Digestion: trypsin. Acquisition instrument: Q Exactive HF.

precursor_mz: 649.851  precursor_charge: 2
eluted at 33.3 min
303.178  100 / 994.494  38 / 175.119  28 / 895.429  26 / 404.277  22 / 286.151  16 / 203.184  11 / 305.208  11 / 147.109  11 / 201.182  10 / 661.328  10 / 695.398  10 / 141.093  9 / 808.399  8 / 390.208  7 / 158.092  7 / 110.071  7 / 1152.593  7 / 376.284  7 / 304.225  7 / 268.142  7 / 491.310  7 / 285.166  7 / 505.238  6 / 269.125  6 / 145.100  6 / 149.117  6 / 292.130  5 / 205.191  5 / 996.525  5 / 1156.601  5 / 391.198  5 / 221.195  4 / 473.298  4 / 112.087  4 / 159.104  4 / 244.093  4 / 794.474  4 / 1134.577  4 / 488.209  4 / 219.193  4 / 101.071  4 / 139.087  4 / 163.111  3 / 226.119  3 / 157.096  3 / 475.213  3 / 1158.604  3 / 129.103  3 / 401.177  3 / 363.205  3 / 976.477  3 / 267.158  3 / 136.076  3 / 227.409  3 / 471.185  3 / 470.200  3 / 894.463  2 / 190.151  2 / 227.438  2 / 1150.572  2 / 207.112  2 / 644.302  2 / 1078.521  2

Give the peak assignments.
175.119 = y1; 303.178 = y2; 505.238 = y4; 661.328 = y6; 808.399 = y7; 895.429 = y8; 404.277 = b1; 491.310 = b2; 695.398 = b4; 794.474 = b5; 996.525 = b7; 158.092 = y1-NH3; 285.166 = y2-H2O; 286.151 = y2-NH3; 401.177 = y3-NH3; 488.209 = y4-NH3; 644.302 = y6-NH3; 473.298 = b2-H2O; 376.284 = a1; 129.103 = internal-GV-CO; 157.096 = internal-GV; 244.093 = internal-DQ; 292.130 = internal-SFG; 391.198 = internal-SFGV; 101.071 = imm Q; 112.087 = imm R-NH3

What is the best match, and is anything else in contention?
(itraq8)-VSFGVSDQR
Match probability: 99%

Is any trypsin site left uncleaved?
None were missed.